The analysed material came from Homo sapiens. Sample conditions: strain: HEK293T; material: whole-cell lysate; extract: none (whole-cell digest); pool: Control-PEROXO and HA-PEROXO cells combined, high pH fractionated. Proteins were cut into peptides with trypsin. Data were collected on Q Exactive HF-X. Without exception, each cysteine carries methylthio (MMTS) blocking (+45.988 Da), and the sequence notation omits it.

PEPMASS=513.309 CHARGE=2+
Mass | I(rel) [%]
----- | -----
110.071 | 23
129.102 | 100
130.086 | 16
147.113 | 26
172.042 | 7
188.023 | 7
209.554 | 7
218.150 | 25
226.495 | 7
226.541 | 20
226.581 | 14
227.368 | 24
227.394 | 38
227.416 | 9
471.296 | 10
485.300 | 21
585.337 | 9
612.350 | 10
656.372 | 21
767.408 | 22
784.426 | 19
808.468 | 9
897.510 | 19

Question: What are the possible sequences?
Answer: KLQANGPVAK
Confidence in the match: 0.99

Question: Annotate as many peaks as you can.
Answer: 147.11 -> y1+ | 218.15 -> y2+ | 471.30 -> y5+ | 585.34 -> y6+ | 656.37 -> y7+ | 784.43 -> y8+ | 897.51 -> y9+ | 612.35 -> b6+ | 808.47 -> b8+ | 129.10 -> y1-H2O+ | 130.09 -> y1-NH3+ | 767.41 -> y8-NH3+

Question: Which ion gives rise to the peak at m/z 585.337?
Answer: The ion observed at m/z 585.337 is y6+. It represents the last 6 residues (NGPVAK), charge 1+.

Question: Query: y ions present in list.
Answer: y1, y2, y5, y6, y7, y8 and y9.

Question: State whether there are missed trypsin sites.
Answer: 1, located after K1.